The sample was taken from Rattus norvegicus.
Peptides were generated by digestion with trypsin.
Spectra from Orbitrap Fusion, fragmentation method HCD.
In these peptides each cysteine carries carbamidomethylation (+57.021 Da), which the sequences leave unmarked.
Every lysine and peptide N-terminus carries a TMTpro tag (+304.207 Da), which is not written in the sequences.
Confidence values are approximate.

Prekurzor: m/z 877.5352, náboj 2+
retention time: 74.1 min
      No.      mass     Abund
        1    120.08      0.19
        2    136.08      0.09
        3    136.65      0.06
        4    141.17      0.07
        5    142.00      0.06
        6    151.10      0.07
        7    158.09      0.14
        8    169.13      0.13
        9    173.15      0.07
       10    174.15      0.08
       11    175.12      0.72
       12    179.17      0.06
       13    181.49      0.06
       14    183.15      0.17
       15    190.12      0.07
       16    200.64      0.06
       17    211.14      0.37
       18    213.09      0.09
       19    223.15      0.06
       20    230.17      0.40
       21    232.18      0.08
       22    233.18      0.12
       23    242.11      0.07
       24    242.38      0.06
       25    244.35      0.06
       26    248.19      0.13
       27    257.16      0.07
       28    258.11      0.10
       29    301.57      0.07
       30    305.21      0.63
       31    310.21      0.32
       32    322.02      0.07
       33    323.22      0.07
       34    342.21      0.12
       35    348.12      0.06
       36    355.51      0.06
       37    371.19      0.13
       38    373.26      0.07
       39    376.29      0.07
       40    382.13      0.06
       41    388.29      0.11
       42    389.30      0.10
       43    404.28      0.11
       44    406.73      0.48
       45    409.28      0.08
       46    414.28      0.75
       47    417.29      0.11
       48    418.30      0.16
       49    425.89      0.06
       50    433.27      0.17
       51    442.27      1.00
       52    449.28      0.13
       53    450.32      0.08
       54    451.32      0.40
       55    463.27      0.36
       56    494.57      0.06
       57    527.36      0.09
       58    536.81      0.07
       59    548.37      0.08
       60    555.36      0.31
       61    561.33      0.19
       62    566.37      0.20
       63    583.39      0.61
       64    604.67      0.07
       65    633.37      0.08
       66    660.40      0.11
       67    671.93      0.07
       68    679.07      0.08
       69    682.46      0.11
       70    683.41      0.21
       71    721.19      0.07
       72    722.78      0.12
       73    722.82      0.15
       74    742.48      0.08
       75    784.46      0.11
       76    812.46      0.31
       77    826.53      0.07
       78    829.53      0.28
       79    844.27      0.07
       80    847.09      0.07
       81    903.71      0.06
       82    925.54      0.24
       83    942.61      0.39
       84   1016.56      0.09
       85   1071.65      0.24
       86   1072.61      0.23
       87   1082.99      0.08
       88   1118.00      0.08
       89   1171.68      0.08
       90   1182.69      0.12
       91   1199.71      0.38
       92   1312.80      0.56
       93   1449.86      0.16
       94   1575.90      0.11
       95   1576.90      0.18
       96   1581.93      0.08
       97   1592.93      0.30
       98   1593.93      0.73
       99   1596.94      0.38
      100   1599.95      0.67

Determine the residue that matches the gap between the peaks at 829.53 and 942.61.
Subtraction gives 113.08, which matches the residue mass of leucine or isoleucine (L/I) (113.08).

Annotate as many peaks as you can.
175.12: y(1) +R
373.26: y(3) +VV
583.39: y(5) +PL
682.46: y(6) +V
829.53: y(7) +F
942.61: y(8) +I
1071.65: y(9) +E
1199.71: y(10) +Q
1312.80: y(11) +L
442.27: b(1) +H
555.36: b(2) +L
683.41: b(3) +Q
812.46: b(4) +E
925.54: b(5) +I
1072.61: b(6) +F
536.81: b(6)^2+
1171.68: b(7) +V
158.09: y(1)-NH3
257.16: y(2)-NH3
566.37: y(5)-NH3
1182.69: y(10)-NH3
414.28: a(1)
527.36: a(2)
784.46: a(4)
183.15: int PL-CO
211.14: int PL
258.11: int QE
310.21: int VPL
371.19: int LQE
409.28: int VPLV
120.08: F immonium
305.21: whole tag

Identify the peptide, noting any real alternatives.
HLQEIFVPLVVR - 99%

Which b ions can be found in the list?
b1, b2, b3, b4, b5, b6 and b7.

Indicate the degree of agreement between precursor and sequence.
Error in ppm: -1.0 (calculated m/z 877.5360).

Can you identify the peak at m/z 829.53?
Peak at m/z 829.53, assigned y(7): the last 7 residues (FVPLVVR), charge 1+.